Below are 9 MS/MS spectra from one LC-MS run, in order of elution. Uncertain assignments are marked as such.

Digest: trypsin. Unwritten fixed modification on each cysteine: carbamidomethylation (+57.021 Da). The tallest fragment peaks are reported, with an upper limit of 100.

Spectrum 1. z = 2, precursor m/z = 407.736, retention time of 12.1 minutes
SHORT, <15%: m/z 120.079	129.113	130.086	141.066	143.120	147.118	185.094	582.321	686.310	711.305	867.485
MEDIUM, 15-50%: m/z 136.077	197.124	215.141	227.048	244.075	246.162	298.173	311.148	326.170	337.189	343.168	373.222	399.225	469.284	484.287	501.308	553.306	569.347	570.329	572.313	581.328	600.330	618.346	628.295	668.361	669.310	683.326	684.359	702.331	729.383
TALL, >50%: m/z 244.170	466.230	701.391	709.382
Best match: LTELNPK - 0.55
Observed mass: 813.457 Da
Ion assignments:
* 244.170 = y2
* 701.391 = y6
* 600.330 = y5
* 326.170 = b3-18
* 399.225 = p-17^2+
* 684.359 = y6-17
* 553.306 = b5-18
* 215.141 = b2
* 668.361 = b6
* 130.086 = y1-17
* 582.321 = y5-18

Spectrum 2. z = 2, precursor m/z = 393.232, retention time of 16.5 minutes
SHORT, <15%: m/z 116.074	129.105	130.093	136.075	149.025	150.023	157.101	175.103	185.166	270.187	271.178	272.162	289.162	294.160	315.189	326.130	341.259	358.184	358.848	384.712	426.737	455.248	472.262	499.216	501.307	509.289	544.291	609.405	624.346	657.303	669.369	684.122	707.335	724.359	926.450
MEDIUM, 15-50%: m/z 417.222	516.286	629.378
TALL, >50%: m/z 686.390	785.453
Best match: VGLVQNR - 0.85
Chemical formula: C33H60N12O10; Explained intensity: 48%; Backbone bonds with an ion: 5 of 6; Observed mass: 784.449 Da
Ion assignments:
* 686.390 = y6
* 516.286 = y4
* 417.222 = y3
* 629.378 = y5
* 289.162 = y2
* 270.187 = b3
* 315.189 = y5^2+
* 669.369 = y6-17

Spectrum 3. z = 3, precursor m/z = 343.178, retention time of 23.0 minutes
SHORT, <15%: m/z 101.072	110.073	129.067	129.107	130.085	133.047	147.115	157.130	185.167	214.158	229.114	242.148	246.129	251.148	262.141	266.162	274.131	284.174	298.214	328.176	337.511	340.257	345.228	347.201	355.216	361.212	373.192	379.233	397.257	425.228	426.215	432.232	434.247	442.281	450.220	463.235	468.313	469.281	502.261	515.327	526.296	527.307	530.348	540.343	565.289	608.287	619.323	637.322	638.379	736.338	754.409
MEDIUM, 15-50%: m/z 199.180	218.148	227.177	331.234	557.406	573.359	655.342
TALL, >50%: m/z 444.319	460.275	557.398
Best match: CLVEELHK - 0.90
Chemical formula: C44H74N12O14S; Explained intensity: 15%; Backbone bonds with an ion: 7 of 7; Observed mass: 1026.512 Da
Ion assignments:
* 655.342 = y5
* 754.409 = y6
* 246.129 = a2
* 284.174 = y2
* 147.115 = y1
* 337.511 = p-17^3+
* 110.073 = immonium H
* 397.257 = y3
* 637.322 = y5-18
* 130.085 = y1-17
* 328.176 = y5^2+
* 373.192 = b3
* 434.247 = y7^2+
* 266.162 = y2-18
* 526.296 = y4

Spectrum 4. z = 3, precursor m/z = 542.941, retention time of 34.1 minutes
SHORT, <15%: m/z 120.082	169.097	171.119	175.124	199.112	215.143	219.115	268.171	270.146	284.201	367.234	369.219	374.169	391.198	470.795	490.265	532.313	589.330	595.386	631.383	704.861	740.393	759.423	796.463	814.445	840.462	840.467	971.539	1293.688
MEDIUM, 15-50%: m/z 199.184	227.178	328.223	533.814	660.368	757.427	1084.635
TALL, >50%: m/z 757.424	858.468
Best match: FADGPDEVHQLTVAK - 0.55
Observed mass: 1625.801 Da
Ion assignments:
* 704.861 = y13^2+
* 796.463 = y7
* 120.082 = immonium F
* 1293.688 = y12
* 219.115 = b2
Further peaks fit a co-eluting peptide: LITPAVVSER, 2+, precursor 542.82. Ions: b2 227.178, b3 328.223, y4 490.265, y5 589.330, y6 660.368, y7 757.424, y8 858.468

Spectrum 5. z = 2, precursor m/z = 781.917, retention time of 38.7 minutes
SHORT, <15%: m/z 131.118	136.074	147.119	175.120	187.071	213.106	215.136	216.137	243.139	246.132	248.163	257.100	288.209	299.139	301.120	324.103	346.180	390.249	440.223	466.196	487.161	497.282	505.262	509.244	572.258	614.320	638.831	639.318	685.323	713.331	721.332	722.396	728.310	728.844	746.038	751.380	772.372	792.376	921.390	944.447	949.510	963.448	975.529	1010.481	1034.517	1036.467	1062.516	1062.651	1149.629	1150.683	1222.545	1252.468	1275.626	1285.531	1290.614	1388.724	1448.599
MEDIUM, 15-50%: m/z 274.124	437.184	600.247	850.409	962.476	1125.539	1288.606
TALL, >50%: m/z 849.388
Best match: GENLSLVVHGPGDIR - 0.90
Chemical formula: C67H111N21O22; Explained intensity: 10%; Backbone bonds with an ion: 8 of 14; Observed mass: 1561.819 Da
Ion assignments:
* 614.320 = b6
* 1149.629 = y11
* 751.380 = y7
* 949.510 = b9
* 1275.626 = b13
* 301.120 = b3
* 175.120 = y1
* 1388.724 = b14
* 187.071 = b2

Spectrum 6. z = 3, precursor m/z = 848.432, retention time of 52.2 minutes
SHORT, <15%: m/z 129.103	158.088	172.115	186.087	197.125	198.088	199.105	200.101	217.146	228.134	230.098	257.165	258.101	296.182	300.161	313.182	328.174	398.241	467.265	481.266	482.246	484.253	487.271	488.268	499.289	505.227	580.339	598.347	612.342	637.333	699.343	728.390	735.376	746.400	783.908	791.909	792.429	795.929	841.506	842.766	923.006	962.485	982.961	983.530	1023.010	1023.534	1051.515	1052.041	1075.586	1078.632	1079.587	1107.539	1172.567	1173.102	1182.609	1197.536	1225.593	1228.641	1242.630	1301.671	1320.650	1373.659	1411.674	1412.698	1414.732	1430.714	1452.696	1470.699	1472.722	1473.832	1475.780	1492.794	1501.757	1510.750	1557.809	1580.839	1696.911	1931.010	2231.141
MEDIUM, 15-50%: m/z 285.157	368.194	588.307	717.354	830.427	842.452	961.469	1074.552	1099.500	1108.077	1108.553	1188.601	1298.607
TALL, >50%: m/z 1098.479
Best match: QALQDTSKPCLLNIMIEPQSTR - 0.90
Chemical formula: C107H183N31O36S2; Explained intensity: 29%; Backbone bonds with an ion: 10 of 21; Observed mass: 2542.274 Da
Ion assignments:
* 961.469 = y8
* 830.427 = y7
* 588.307 = y5
* 1188.601 = y10
* 1074.552 = y9
* 717.354 = y6
* 842.766 = p-17^3+
* 1301.671 = y11
* 735.376 = b13^2+
* 791.909 = b14^2+
* 1052.041 = y18^2+
* 1225.593 = b11-17
* 2231.141 = y19
* 1107.539 = y19-17^2+
* 484.253 = int(PCLL)
* 1452.696 = b13-17
* 313.182 = b3
* 699.343 = y6-18
* 158.088 = y1-17
* 200.101 = b2
* 1242.630 = b11

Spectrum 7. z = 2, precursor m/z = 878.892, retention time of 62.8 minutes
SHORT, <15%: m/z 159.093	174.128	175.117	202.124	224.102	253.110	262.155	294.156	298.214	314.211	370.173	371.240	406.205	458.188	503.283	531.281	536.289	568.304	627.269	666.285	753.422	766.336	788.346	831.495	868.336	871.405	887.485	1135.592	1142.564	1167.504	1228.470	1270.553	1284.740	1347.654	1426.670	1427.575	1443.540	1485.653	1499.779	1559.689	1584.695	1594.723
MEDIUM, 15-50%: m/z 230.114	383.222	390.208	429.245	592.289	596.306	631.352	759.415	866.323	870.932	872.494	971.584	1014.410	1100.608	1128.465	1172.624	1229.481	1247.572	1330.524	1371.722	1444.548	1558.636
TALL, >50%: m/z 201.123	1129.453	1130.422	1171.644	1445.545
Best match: not identified
Observed mass: 1755.769 Da

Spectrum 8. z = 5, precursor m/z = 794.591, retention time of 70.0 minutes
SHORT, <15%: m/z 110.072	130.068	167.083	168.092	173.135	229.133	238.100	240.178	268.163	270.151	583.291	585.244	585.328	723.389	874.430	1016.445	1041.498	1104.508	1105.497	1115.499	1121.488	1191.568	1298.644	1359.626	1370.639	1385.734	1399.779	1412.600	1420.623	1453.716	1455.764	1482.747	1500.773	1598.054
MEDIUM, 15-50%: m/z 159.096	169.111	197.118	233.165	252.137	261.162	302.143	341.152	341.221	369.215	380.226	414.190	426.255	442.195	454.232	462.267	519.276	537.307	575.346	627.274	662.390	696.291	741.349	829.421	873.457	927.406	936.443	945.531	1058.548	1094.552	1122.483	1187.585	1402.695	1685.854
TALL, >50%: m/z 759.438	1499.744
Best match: LFATEATSDWLNANNVPATPVAWPSQEGQNPSLSSIR - 0.90
Chemical formula: C175H266N48O58; Explained intensity: 48%; Backbone bonds with an ion: 11 of 36; Observed mass: 3967.919 Da
Ion assignments:
* 759.438 = y7
* 1499.744 = y14
* 1187.585 = y11
* 1058.548 = y10
* 575.346 = y5
* 462.267 = y4
* 936.443 = b9
* 627.274 = int(PSQEGQ)
* 662.390 = y6
* 369.215 = int(VPAT)
* 233.165 = a2
* 1402.695 = y13
* 261.162 = b2
* 380.226 = y7^2+
* 442.195 = int(PSQE)
* 537.307 = int(PATPVA)
* 1685.854 = y15
* 585.328 = int(PSLSSI)
* 1298.644 = y12-17
* 1482.747 = y14-17
* 1104.508 = b10-18

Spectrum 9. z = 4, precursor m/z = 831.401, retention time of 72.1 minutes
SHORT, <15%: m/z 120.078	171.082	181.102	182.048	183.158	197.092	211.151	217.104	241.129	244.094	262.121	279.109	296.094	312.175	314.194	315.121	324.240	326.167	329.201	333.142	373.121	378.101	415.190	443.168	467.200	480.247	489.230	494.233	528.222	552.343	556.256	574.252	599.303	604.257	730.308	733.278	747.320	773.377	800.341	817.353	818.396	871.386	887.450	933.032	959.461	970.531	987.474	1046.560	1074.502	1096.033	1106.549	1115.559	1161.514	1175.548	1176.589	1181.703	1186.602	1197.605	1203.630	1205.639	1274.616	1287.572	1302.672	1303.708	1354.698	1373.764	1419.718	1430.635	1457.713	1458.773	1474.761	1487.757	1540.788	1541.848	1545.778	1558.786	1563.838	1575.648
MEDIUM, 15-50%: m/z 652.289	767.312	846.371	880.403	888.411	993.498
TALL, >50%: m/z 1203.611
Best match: VNECTEILSSPGCQIFNAVPILIDYCPGR - 0.99
Chemical formula: C144H228N38O46S3; Explained intensity: 48%; Backbone bonds with an ion: 14 of 28; Observed mass: 3321.575 Da
Ion assignments:
* 1203.611 = y10
* 880.403 = y7
* 767.312 = y6
* 652.289 = y5
* 993.498 = y8
* 846.371 = b7
* 1186.602 = y10-17
* 489.230 = y4
* 556.256 = int(PGCQI)
* 443.168 = int(PGCQ)
* 959.461 = b8
* 1106.549 = y9
* 733.278 = b6
* 1487.757 = y13
* 1302.672 = y11
* 244.094 = int(NE)
* 1287.572 = b12
* 197.092 = b2-17
* 1575.648 = b14
* 120.078 = immonium F